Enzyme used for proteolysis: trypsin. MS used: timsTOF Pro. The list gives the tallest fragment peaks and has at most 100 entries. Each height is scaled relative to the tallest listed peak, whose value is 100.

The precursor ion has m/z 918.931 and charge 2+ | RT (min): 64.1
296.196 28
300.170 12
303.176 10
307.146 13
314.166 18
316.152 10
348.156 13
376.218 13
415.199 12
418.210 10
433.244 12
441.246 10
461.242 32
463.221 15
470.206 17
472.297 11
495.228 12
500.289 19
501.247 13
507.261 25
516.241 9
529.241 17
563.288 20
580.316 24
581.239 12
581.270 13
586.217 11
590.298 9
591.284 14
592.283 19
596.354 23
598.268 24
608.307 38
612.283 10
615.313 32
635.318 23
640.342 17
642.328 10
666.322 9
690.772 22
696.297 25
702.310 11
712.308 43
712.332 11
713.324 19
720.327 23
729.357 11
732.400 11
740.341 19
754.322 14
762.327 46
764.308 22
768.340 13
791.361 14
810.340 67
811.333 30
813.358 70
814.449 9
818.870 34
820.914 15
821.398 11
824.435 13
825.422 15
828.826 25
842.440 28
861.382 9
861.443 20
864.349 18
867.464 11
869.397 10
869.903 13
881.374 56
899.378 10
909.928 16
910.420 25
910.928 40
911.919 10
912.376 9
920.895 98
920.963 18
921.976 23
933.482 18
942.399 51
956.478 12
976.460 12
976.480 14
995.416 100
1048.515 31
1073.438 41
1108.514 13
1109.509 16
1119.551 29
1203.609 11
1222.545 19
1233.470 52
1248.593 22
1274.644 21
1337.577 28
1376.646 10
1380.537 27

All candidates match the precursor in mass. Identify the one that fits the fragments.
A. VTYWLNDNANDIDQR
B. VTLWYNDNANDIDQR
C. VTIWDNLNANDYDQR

VTIWDNLNANDYDQR, candidate C. Matching the b and y ions to the spectrum gives 4 for A, 7 for B and 18 for C.

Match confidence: 99%
Annotation:
y2 +QR 303.176
y3 +D 418.210
y4 +Y 581.270
y5 +D 696.297
y6 +N 810.340
y7 +A 881.374
y8 +N 995.416
y9 +L 1108.514
y10 +N 1222.545
y11 +D 1337.577
y12²⁺ +W 762.327
y13²⁺ +I 818.870
y14²⁺ +T 869.397
b4 500.289
b5 +D 615.313
b6 +N 729.357
b7 +L 842.440
b8 +N 956.478
y7-NH3 864.349
b3-H2O 296.196
b6-NH3 712.332
b7-H2O 824.435
b7-NH3 825.422
a7 814.449
precursor-H2O²⁺ 909.928
precursor-NH3²⁺ 910.420
int IWD 415.199
int IWDN 529.241
y14²⁺ iso1 869.903
precursor-NH3²⁺ iso1 910.928
y9 iso1 1109.509